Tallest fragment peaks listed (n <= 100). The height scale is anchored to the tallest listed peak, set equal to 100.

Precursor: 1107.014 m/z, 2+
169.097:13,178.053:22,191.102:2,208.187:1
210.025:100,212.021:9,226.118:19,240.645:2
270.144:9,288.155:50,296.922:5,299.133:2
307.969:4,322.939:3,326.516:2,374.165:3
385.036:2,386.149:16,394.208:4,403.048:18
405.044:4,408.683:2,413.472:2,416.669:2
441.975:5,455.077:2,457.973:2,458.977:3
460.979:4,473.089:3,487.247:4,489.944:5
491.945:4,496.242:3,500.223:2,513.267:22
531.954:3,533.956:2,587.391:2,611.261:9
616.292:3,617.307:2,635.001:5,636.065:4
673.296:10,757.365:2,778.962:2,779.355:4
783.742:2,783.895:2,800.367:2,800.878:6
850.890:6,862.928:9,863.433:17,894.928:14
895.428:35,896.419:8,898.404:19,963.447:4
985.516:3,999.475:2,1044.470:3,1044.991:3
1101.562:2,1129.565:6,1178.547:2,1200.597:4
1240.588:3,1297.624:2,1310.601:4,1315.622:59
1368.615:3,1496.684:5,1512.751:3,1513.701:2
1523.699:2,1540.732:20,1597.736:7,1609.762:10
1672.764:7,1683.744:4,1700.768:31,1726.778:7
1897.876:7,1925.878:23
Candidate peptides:
1. TSQGLETQQRADPQC(cam)PQPAT | very strong, 99%
Calculated mass: 2212.0179 Da; Intensity explained: 52%; Bond coverage: 13 of 19; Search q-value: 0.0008; Protein match: Complement C3 (C3, Q2UVX4); Position in protein: 646-665; Neutral mass: 2212.013 Da
Identified fragments:
mz,ion
169.097,internal PA
191.102,y2
226.118,internal PQ
270.144,y3-H2O
288.155,y3
299.133,b3-H2O
374.165,b4
386.149,internal PQC(cam)
394.208,internal PQPA
487.247,b5
496.242,y5-NH3
513.267,y5
611.261,internal PQC(cam)PQ
616.292,b6
673.296,y6
850.890,b15++
898.404,y8
963.447,b17++
1101.562,a10
1129.565,b10
1200.597,b11
1240.588,y11
1297.624,b12-H2O
1315.622,b12
1368.615,y12
1496.684,y13
1523.699,b14-NH3
1540.732,b14
1597.736,y14
1672.764,a15
1683.744,b15-NH3
1700.768,b15
1726.778,y15
1897.876,a17
1925.878,b17

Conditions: The study's record names Homo sapiens and Mus musculus. Proteolysis: trypsin. The mass spectrometer was Q Exactive.